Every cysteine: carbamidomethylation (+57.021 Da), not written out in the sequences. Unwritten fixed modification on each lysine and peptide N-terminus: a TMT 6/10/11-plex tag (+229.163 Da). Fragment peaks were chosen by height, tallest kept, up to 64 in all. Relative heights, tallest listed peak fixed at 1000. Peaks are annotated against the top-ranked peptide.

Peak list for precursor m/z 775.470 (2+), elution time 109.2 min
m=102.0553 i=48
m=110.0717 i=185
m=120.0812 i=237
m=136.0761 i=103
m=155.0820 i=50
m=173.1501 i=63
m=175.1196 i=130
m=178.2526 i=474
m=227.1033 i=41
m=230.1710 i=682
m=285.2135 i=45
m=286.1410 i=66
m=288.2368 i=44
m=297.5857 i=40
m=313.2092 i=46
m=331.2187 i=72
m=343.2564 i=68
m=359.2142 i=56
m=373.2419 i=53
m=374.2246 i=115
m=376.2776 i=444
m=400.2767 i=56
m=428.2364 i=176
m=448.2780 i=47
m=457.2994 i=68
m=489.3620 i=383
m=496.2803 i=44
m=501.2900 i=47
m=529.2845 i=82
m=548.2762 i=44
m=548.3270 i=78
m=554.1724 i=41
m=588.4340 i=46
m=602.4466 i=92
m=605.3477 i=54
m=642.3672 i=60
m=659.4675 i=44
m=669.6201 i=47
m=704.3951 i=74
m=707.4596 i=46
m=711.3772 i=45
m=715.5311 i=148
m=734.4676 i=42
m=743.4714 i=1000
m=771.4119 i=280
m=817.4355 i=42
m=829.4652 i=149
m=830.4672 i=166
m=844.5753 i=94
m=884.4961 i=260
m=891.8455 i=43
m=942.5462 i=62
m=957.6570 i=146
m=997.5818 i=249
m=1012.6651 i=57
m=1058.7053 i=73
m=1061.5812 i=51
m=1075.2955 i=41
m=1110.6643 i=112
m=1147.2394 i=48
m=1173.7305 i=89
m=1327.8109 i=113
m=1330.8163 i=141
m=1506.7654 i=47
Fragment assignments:
- E immonium, 102.0553
- tag ion, 230.1710
- y1, 376.2776
- b2-CH4SO, 428.2364
- y2, 489.3620
- b3-CH4SO, 529.2845
- y3, 602.4466
- b4-CH4SO, 642.3672
- y4, 715.5311
- precursor-CH4SO++, 743.4714
- b5-CH4SO, 771.4119
- y5, 844.5753
- b6-CH4SO, 884.4961
- y6, 957.6570
- b7-CH4SO, 997.5818
- y7, 1058.7053
- b7, 1061.5812
- b8-CH4SO, 1110.6643
- y8, 1173.7305
Peptide: M(ox)DTLELLLK
Certainty: 99%
PTMs: oxidation on M1
Molecular formula: C64[13C]8H126N12[15N]2O20S
Theoretical neutral mass: 1548.9203 Da
Bond coverage: 8 of 8
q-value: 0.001
Protein: XkdN-like protein (Dhaf_4806, B8FZ49)
Protein's organism: Desulfitobacterium hafniense
Observed mass: 1548.925 Da

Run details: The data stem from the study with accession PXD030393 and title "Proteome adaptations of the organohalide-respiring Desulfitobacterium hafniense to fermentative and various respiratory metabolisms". Biological source: Desulfitobacterium hafniense DCB-2. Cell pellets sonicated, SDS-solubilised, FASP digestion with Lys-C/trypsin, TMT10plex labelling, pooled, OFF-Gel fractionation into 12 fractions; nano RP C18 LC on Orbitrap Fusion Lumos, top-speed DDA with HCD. Experimental condition: strain: DCB-2; material: cells; extract: OFF-Gel peptide fraction; fraction: 01. Proteolysis was carried out with trypsin. MS2 spectra: HCD, acquired on Orbitrap Fusion Lumos.